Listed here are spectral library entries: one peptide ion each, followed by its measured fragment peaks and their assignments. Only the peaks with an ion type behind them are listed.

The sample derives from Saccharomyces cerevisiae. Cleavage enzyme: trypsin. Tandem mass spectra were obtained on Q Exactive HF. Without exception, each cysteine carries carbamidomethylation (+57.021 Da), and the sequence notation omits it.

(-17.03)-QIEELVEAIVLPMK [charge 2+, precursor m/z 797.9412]
[129.102, 17%] y1-H2O+; [197.129, 38%] a2+; [225.123, 34%] b2+; [241.081, 31%] EE-H2O internal; [259.093, 90%] EE internal; [278.153, 18%] y2+; [354.166, 22%] b3+; [375.205, 100%] y3+; [483.209, 71%] b4+; [488.291, 18%] y4+
[596.293, 27%] b5+
Probability correct: 0.99